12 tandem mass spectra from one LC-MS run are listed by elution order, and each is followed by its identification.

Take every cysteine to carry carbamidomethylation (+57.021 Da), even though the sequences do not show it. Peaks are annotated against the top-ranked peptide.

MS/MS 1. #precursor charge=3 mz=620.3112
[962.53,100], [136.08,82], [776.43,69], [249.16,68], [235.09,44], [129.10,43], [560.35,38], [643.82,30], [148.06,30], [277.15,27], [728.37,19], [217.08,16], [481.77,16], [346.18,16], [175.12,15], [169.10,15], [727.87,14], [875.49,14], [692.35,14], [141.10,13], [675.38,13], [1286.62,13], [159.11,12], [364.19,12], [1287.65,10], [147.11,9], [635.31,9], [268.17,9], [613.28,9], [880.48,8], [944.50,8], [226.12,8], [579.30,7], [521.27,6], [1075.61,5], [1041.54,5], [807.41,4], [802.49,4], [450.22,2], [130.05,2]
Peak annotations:
ion	m/z
y1 +E	148.06
y2 +S	235.09
b10^2+	579.30
b11 +E	1286.62
b11^2+	643.82
b12^2+ +P	692.35
b13^2+ +A	727.87
y1-H2O	130.05
y2-H2O	217.08
b11-NH3^2+	635.31
int. PAV	268.17
Imm-Y	136.08
b13^2+ M+1	728.37
Rank 1: KIKHDYATEAEPAVASE (0.90)
Modifications: none
Monoisotopic mass: 1857.9109 Da
Neutral mass: 1857.912 Da
Probable co-eluting peptide: YLSVTDGTVKR (2+, m/z 619.84): y1 175.12, b2 277.15, b3 364.19, y5 560.35, y6 675.38, y7 776.43, y8 875.49, y9 962.53, y10 1075.61

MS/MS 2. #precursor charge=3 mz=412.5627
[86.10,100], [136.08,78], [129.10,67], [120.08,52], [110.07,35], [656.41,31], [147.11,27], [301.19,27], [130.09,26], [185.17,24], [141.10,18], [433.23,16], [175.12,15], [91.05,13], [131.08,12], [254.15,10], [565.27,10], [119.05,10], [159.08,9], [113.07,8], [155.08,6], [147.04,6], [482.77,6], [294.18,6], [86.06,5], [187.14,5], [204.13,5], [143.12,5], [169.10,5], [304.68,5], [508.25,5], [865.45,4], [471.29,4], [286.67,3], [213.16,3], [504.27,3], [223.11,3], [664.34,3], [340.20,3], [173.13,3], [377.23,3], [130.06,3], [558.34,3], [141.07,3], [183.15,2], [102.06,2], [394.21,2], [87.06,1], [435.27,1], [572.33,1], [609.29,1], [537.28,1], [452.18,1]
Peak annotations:
ion	m/z
y1 +K	147.11
y2 +G	204.13
y3 +P	301.19
y5 +GL	471.29
y6^2+ +H	304.68
y7^2+ +A	340.20
y9 +GE	865.45
y9^2+	433.23
y10^2+ +V	482.77
b2 +GT	159.08
y1-H2O	129.10
y1-NH3	130.09
b2-H2O	141.07
b3-H2O	254.15
a2	131.08
int. PG	155.08
int. LV-CO	185.17
int. LV	213.16
Imm-L/I	86.10
Imm-E	102.06
Imm-H	110.07
Rank 1: GTLVGEAHGLPGK (0.99)
Modifications: none
Monoisotopic mass: 1234.6670 Da
Neutral mass: 1234.666 Da

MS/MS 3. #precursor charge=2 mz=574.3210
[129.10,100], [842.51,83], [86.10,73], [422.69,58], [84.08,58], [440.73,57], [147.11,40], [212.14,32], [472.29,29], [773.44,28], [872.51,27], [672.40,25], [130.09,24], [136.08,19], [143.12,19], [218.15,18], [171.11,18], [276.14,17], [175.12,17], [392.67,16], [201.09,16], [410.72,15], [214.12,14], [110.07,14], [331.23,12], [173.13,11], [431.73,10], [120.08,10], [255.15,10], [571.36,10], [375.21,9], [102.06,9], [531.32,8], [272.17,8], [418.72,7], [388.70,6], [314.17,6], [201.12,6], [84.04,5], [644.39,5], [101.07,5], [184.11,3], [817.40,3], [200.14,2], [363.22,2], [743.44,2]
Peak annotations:
ion	m/z
y1 +K	147.11
y2 +A	218.15
y3 +L	331.23
y5 +AE	531.32
y6 +I	644.39
y7 +E	773.44
y8 +V	872.51
b2 +M[Oxidation]K	276.14
b3 +V	375.21
b7	817.40
y1-H2O	129.10
y1-NH3	130.09
y2-H2O	200.14
y2-NH3	201.12
b2-CH4SO	212.14
Imm-E-H2O	84.04
Imm-K-NH3	84.08
Imm-L/I	86.10
Imm-E	102.06
Rank 1: M[Oxidation]KVEIAELAK (0.99)
Modifications: oxidation on M1
Monoisotopic mass: 1146.6318 Da
Neutral mass: 1146.627 Da

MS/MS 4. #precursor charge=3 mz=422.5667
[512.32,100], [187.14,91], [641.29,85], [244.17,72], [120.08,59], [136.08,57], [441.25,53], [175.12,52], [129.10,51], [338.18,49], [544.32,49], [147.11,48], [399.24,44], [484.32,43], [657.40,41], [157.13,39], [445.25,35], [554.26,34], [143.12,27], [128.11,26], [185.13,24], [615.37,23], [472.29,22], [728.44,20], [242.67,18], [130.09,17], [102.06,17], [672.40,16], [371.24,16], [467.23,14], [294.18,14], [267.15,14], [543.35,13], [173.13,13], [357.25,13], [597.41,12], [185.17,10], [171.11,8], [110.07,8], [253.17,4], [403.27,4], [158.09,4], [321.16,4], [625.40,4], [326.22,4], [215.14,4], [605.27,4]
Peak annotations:
ion	m/z
y1 +R	175.12
y2 +Y	338.18
y3 +E	467.23
y4 +S	554.26
y5 +S	641.29
b3 +LRE	399.24
b4 +L	512.32
b5 +I	625.40
y1-NH3	158.09
y2-NH3	321.16
b2-NH3	253.17
a3	371.24
a4	484.32
a5	597.41
Imm-E	102.06
Imm-Y	136.08
Rank 1: LRELISSEYR (0.99)
Modifications: none
Monoisotopic mass: 1264.6776 Da
Neutral mass: 1264.678 Da

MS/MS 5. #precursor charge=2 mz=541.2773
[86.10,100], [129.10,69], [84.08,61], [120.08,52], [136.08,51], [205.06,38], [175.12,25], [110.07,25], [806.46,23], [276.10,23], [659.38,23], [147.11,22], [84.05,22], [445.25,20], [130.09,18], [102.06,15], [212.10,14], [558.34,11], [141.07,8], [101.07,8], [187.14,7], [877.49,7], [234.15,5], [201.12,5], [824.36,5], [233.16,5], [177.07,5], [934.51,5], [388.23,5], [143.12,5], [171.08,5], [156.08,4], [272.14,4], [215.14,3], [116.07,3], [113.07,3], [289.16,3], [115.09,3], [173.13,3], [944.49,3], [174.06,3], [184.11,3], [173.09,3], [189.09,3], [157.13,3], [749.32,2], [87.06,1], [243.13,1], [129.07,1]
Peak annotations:
ion	m/z
y1 +R	175.12
y2 +N	289.16
y3 +V	388.23
y4 +G	445.25
y5 +L	558.34
y6 +T	659.38
y7 +F	806.46
y8 +A	877.49
y9 +G	934.51
b2 +M[Oxidation]G	205.06
b3 +A	276.10
y2-NH3	272.14
b2-CH4SO	141.07
b3-CH4SO	212.10
a2	177.07
int. GA-CO	101.07
int. GA	129.07
int. TL-CO	187.14
int. TL	215.14
Imm-L/I	86.10
Imm-N	87.06
Imm-F	120.08
Rank 1: M[Oxidation]GAFTLGVNR (0.99)
Modifications: oxidation on M1
Monoisotopic mass: 1080.5386 Da
Neutral mass: 1080.540 Da

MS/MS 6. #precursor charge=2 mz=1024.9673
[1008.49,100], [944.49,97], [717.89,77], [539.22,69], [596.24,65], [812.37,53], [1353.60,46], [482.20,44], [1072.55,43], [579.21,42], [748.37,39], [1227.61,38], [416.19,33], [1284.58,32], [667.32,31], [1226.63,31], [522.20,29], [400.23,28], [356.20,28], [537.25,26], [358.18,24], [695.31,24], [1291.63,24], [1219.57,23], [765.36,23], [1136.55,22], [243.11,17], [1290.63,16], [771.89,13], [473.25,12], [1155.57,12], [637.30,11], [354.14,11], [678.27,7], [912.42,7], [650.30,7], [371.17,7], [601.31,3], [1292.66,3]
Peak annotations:
ion	m/z
y5	537.25
y7 +FQ	812.37
y9 +PV	1008.49
y11 +GA	1136.55
b3 +[Gln->pyro-Glu]-QQN	354.14
b4 +Q	482.20
b5 +G	539.22
b6 +G	596.24
b7 +V	695.31
y5-CH4SO	473.25
y7-CH4SO	748.37
y9-CH4SO	944.49
y11-CH4SO	1072.55
y13-CH4SO	1290.63
b5-NH3	522.20
b6-NH3	579.21
b7-NH3	678.27
b13-H2O	1219.57
a7	667.32
int. QN	243.11
int. QNQ	371.17
y13-CH4SO M+1	1291.63
Rank 1: [Gln->pyro-Glu]-QQNQGGVAM[Oxidation]GAPVFQGGM[Oxidation]TR (0.90)
Modifications: cyclisation to pyroglutamate on the N-terminus, oxidation on M9 and oxidation on M18
Monoisotopic mass: 2047.9204 Da
Neutral mass: 2047.920 Da

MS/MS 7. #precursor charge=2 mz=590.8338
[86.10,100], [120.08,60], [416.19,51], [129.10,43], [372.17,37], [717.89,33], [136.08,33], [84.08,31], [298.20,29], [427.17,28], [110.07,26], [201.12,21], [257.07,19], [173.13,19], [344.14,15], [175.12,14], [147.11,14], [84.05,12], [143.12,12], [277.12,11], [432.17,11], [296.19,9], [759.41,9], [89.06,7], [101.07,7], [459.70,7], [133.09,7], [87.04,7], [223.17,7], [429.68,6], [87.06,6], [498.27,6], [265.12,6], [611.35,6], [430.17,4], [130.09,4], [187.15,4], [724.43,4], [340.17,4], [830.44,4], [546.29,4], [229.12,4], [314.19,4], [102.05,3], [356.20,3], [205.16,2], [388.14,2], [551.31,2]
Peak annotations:
ion	m/z
y1 +K	147.11
y4 +HVD	498.27
y5 +I	611.35
y6 +I	724.43
b2 +ID	229.12
b3 +D	344.14
y1-H2O	129.10
y1-NH3	130.09
a2	201.12
Imm-K-NH3	84.08
Imm-L/I	86.10
Imm-H	110.07
Rank 1: IDDIIIHVDK (0.99)
Modifications: none
Monoisotopic mass: 1179.6499 Da
Neutral mass: 1179.653 Da

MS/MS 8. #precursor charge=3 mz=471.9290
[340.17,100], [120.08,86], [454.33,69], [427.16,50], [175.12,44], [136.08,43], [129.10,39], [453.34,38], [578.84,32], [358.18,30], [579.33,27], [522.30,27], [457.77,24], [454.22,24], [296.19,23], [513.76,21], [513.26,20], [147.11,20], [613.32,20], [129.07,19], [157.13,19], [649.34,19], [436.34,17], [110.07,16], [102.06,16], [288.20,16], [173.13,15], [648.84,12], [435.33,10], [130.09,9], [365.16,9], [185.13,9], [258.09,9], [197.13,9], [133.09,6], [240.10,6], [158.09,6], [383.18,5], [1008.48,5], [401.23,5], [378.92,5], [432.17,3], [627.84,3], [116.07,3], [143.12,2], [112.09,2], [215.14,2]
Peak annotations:
ion	m/z
y1 +R	175.12
y2 +I	288.20
y6^2+	401.23
y7^2+ +L	457.77
y8^2+ +E	522.30
y9^2+ +L	578.84
b5	613.32
y1-NH3	158.09
b2-H2O	240.10
a1	102.06
Imm-R-NH3	112.09
Rank 1: EQLELVREEIR (0.99)
Modifications: none
Monoisotopic mass: 1412.7623 Da
Neutral mass: 1412.765 Da

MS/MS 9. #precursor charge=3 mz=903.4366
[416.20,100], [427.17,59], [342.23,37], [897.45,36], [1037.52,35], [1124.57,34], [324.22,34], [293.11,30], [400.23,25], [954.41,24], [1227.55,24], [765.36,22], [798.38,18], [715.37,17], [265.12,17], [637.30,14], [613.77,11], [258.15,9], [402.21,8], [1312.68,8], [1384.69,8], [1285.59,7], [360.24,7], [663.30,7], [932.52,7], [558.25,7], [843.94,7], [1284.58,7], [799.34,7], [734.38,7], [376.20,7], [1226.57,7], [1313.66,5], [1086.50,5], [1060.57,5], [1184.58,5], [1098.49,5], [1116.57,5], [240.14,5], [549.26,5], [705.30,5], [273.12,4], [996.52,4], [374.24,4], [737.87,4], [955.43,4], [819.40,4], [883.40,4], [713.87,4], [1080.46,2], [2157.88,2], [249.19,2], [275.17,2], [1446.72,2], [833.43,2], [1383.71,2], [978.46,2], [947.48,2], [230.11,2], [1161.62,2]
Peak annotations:
ion	m/z
y2 +QK	275.17
y3 +V	374.24
y6 +M[Oxidation]NY	798.38
y7 +V	897.45
y8 +V	996.52
y10 +GA	1124.57
y12 +ST	1312.68
y13 +A	1383.71
b2 +YE	293.11
b7	883.40
b8 +A	954.41
b10 +SG	1098.49
b11^2+ +Q	613.77
b12^2+ +V	663.30
b21^2+	1086.50
y2-NH3	258.15
y6-CH4SO	734.38
y8-CH4SO	932.52
y10-CH4SO	1060.57
b10-H2O	1080.46
a2	265.12
int. TGA	230.11
int. SGQ	273.12
Rank 1: YETDKM[Oxidation]VASGQVASTGAVVM[Oxidation]NYVQK (0.99)
Modifications: oxidation on M6 and oxidation on M20
Monoisotopic mass: 2707.2833 Da
Neutral mass: 2707.288 Da

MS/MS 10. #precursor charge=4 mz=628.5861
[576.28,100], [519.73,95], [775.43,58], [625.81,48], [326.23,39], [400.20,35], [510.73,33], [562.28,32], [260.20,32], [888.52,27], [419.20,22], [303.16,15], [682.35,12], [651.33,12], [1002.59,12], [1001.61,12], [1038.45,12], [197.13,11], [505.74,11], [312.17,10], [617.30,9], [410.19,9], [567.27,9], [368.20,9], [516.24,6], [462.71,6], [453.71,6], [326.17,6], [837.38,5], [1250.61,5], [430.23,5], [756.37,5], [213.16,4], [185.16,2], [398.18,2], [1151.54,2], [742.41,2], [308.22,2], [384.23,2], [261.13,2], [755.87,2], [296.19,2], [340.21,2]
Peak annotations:
ion	m/z
y2 +LK	260.20
y7	775.43
y8 +I	888.52
y9 +L	1001.61
b5	651.33
b5^2+	326.17
b7 +AD	837.38
b7^2+	419.20
b8^2+ +S	462.71
b9 +N	1038.45
b9^2+	519.73
b10 +I	1151.54
b10^2+	576.28
b11 +V	1250.61
b11^2+	625.81
b12^2+ +I	682.35
b13^2+ +M[Oxidation]	755.87
b7-H2O^2+	410.19
b8-H2O^2+	453.71
b9-H2O^2+	510.73
b10-H2O^2+	567.27
b11-NH3^2+	617.30
int. IV-CO	185.16
int. IV	213.16
int. IM[Oxidation]	261.13
Rank 1: ELRDHADSNIVIM[Oxidation]LIGNKTDLK (0.99)
Modifications: oxidation on M13
Monoisotopic mass: 2510.3163 Da
Neutral mass: 2510.315 Da

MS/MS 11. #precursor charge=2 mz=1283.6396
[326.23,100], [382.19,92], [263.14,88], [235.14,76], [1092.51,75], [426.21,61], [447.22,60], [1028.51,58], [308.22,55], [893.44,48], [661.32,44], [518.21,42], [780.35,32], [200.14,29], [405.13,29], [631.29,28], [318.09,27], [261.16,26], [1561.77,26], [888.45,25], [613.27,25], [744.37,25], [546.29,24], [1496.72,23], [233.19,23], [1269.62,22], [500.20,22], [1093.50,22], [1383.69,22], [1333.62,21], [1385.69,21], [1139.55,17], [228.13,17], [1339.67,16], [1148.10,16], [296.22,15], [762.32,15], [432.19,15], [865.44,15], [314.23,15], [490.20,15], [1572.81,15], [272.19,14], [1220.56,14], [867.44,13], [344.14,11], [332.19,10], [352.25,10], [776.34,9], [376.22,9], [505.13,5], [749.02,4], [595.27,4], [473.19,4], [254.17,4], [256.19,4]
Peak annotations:
ion	m/z
y2 +KN	261.16
y3 +A	332.19
y4 +D	447.22
y5 +V	546.29
y6 +D	661.32
y8 +NL	888.45
y10 +GM[Oxidation]	1092.51
y11 +Q	1220.56
b2 +VY	263.14
b3 +L	376.22
b7	780.35
b8 +L	893.44
y13-CH4SO	1383.69
b7-H2O	762.32
a2	235.14
a8	865.44
int. SDD	318.09
int. DDL	344.14
int. SSDD	405.13
int. GM[Oxidation]NL	432.19
Rank 1: VYLSSDDLLLNLQGM[Oxidation]NLDVDAKN (0.99)
Modifications: oxidation on M15
Monoisotopic mass: 2565.2632 Da
Neutral mass: 2565.265 Da

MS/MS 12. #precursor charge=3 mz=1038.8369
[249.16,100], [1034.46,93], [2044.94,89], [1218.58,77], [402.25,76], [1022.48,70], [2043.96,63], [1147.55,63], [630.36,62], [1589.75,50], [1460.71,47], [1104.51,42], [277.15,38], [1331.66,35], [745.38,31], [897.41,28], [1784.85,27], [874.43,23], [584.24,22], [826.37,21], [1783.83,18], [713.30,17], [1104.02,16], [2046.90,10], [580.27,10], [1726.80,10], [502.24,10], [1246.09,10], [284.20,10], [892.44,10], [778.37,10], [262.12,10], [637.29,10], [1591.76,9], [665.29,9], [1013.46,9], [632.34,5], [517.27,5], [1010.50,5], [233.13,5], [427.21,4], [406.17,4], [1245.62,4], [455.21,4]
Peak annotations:
ion	m/z
y3 +QVR	402.25
y4 +D	517.27
y5 +I	630.36
y6 +D	745.38
y7 +E	874.43
y8 +C	1034.46
y9 +I	1147.55
y10 +A	1218.58
y12 +EL	1460.71
y13 +E	1589.75
y14 +H	1726.80
y17 +PYG	2043.96
y17^2+	1022.48
y18^2+ +Y	1104.02
y21^2+ +GLL	1245.62
b2 +LY	277.15
b11	1331.66
b15	1783.83
y17-H2O^2+	1013.46
b6-NH3	665.29
b7-NH3	778.37
a2	249.16
int. NF	262.12
int. GLL	284.20
int. SNFG	406.17
int. PYGHE	584.24
b15 M+1	1784.85
Rank 1: LYSNFGLLYPYGHEELAICEDIDQVR (0.99)
Modifications: only the fixed ones
Monoisotopic mass: 3113.4804 Da
Neutral mass: 3113.489 Da

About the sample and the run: In terms of species, the sample is from Arabidopsis thaliana. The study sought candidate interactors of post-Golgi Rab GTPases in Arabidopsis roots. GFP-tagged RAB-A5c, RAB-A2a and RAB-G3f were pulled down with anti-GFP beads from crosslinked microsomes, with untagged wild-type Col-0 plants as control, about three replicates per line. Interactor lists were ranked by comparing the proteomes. Sample conditions: strain: Col-0; material: roots; treatment: naphthyl acetic acid; dose: 5 µM; time: 3 days after treatment (17 days growth); medium: 0.3x Murashige and Skoog, 1% sucrose, liquid; extract: anti-GFP co-immunoprecipitation of crosslinked microsomes. Digestion enzyme: trypsin. The mass spectrometer used for acquisition was Q Exactive.